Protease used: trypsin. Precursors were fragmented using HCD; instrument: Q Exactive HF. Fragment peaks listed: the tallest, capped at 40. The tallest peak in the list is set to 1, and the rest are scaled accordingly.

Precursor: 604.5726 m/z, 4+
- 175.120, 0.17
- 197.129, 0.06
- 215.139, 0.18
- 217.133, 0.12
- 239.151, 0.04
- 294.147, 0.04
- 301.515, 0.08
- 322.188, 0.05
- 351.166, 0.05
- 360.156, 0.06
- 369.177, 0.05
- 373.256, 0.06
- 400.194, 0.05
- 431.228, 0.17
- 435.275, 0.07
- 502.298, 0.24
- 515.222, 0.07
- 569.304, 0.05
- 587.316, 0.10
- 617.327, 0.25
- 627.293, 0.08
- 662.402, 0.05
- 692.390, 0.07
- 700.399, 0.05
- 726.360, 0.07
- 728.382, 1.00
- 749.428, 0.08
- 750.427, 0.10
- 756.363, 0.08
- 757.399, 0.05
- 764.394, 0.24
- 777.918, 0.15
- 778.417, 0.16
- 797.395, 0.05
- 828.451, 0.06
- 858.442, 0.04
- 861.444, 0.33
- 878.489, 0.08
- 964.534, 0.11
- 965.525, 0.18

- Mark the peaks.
  175.120 y1, 197.129 int VP, 215.139 int TL, 239.151 b2-NH3, 360.156 int PFD, 373.256 y3, 400.194 int DRQ, 431.228 y7 2+, 502.298 y4, 515.222 int DRQD, 569.304 b5-H2O, 587.316 b5, 617.327 y5, 700.399 b6, 728.382 b13 2+, 764.394 y6, 777.918 b14 2+, 778.417 b14 2+ isotope, 828.451 b8, 858.442 y15 2+, 861.444 y7

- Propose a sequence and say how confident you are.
  VRETTLGALDRQDVPFDEVVR
Match probability: 0.99
Lower-ranked matches: n/a

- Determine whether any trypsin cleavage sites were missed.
  The peptide has 2, after R2 and R11.